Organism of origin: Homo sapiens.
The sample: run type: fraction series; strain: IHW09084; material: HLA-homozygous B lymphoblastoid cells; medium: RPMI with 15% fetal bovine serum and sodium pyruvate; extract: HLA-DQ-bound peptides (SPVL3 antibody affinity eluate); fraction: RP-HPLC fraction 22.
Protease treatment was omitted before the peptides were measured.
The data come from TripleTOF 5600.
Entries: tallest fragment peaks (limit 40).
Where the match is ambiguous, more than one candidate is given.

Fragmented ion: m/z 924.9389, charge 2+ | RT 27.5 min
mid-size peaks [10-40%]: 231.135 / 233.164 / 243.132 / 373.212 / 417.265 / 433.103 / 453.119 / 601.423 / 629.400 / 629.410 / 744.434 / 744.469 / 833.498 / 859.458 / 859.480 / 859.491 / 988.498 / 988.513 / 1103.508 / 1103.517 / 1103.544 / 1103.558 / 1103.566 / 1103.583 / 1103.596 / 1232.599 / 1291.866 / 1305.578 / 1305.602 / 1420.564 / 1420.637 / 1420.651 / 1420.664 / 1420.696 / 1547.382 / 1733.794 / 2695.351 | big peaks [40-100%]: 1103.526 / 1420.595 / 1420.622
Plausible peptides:
1) FLRVLDDEDSDDLEAP, probability 0.99
Chemical formula: C79H121N19O32 | Theoretical neutral mass: 1847.8425 Da | Precursor error: +11.2 ppm | Bond coverage: 9 of 15 | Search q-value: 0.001 | Protein match: Interferon alpha/beta receptor 2 (IFNAR2, P48551) | Species: Homo sapiens | Measured neutral mass: 1847.863 Da
Fragment ions:
  233.164 a(2)
  417.265 b(3)
  601.423 a(5)
  629.410 b(5)
  744.434 b(6)
  859.458 b(7)
  988.513 b(8)
  1103.544 b(9)
  1305.602 b(11)
  1420.622 b(12)
  1733.794 b(15)